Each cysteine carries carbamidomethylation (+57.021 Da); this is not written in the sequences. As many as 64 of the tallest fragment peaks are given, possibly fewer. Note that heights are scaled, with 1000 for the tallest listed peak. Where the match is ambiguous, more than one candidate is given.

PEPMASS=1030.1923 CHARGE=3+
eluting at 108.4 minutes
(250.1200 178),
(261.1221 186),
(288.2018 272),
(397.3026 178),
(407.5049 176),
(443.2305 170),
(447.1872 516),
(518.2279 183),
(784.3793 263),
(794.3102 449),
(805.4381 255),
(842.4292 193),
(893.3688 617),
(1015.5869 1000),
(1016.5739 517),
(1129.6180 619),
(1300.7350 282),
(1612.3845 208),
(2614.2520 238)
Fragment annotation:
y2: 288.2018
y7: 805.4381
y9: 1015.5869
y10: 1129.6180
b2: 261.1221
b4: 447.1872
b5: 518.2279
b7: 794.3102
b8: 893.3688
ID: (+42.01)-AFADAM(+15.99)EVIPSTLAENAGLNPISTVTELR, 40%
Precursor neutral mass: 3087.555 Da

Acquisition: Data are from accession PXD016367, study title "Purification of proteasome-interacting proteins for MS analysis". The material is from Homo sapiens. Conditions of this sample: strain: HCT116; material: cells; genotype: PSMD6-EGFP-3xFLAG knock-in (homozygous); treatment: formaldehyde cross-linking 0.2%; extract: anti-FLAG pull-down, FLAG peptide elution. Proteins were subjected to digestion with trypsin. Instrument and fragmentation method: Q Exactive, HCD.